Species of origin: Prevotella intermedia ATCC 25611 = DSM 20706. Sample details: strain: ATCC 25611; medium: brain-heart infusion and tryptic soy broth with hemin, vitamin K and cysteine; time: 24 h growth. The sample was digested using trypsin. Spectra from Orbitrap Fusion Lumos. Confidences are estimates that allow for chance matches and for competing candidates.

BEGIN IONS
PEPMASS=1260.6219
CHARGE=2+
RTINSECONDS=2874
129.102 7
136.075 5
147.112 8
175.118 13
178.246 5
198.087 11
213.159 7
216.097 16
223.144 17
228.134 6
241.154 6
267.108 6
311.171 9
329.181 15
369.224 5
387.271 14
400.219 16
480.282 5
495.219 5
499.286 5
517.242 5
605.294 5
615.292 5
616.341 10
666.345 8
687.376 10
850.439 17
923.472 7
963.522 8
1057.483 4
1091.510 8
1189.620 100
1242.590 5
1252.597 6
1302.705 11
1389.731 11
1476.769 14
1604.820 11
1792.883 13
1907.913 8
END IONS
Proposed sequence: NTIAVNDGMQSSIPEIYAGGDIVR (near certain)
Explained intensity: 73%; Bond coverage: 17 of 23; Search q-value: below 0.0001; Precursor neutral mass: 2519.229 Da; Residues whose order the peaks leave open: N1-T2, G8-M9, P14-E15, G19-D21, I22-V23
Fragment annotation: 136.075: immonium Y, 175.118: y1, 198.087: b2-H2O, 213.159: IV internal, 216.097: b2, 311.171: b3-H2O, 329.181: b3, 387.271: y3, 400.219: b4, 499.286: b5, 616.341: y6, 687.376: y7, 850.439: y8, 963.522: y9, 1189.620: y11, 1302.705: y12, 1389.731: y13, 1476.769: y14, 1604.820: y15, 1792.883: y17, 1907.913: y18